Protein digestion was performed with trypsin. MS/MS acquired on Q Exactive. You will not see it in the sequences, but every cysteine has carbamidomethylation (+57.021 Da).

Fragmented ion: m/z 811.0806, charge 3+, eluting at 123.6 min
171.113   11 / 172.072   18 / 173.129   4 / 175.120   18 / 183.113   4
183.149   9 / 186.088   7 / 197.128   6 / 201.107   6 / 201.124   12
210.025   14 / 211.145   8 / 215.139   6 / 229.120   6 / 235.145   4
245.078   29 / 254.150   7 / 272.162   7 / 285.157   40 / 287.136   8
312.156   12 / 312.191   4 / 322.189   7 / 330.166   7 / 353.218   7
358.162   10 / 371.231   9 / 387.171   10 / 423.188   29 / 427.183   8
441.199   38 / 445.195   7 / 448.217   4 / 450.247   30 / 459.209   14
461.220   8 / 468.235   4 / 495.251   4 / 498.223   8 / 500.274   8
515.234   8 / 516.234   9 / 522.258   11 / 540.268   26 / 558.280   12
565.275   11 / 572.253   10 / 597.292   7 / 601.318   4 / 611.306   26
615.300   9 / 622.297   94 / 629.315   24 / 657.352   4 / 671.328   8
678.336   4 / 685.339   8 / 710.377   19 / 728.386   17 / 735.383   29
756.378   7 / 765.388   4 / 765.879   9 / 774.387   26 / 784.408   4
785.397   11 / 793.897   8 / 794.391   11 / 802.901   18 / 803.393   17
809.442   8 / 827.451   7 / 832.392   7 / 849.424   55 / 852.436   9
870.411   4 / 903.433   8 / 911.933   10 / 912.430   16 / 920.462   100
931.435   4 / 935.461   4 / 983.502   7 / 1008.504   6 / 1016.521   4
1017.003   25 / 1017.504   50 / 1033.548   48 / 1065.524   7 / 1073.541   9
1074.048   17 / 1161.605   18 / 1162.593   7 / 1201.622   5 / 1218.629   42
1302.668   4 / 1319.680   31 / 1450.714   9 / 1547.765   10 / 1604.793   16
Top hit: EDITVAVVGPMTGQLANIGDQFR (prob. 99%)
Modifications: none | Calculated monoisotopic mass: 2430.2213 Da | Neutral mass: 2430.220 Da | Termini: one end was not made by the enzyme
Ions assigned:
171.113 → int. VA
173.129 → int. TV-CO
175.120 → y1
183.113 → int. TV-H2O
186.088 → int. GQ
197.128 → int. IT-H2O
201.124 → int. TV
215.139 → int. IT
229.120 → int. DI
245.078 → b2
254.150 → int. VGP
272.162 → int. TVA
285.157 → int. NIG
287.136 → int. TGQ
322.189 → y2
330.166 → a3
353.218 → int. VVGP
358.162 → b3
371.231 → int. TVAV
387.171 → int. GPMT
441.199 → b4-H2O
450.247 → y3
459.209 → b4
515.234 → int. PMTGQ
540.268 → b5-H2O
558.280 → b5
565.275 → y4
601.318 → a6
611.306 → b6-H2O
622.297 → y5
629.315 → b6
710.377 → b7-H2O
728.386 → b7
735.383 → y6
765.388 → y14-H2O(2+)
765.879 → y14-NH3(2+)
774.387 → y14(2+)
793.897 → y15-H2O(2+)
794.391 → y15-NH3(2+)
802.901 → y15(2+)
809.442 → b8-H2O
827.451 → b8
832.392 → y7-NH3
849.424 → y7
852.436 → y16(2+)
903.433 → y8-NH3
920.462 → y8
1016.521 → y9-NH3
1033.548 → y9
1161.605 → y10
1218.629 → y11
1319.680 → y12
1450.714 → y13
1547.765 → y14
1604.793 → y15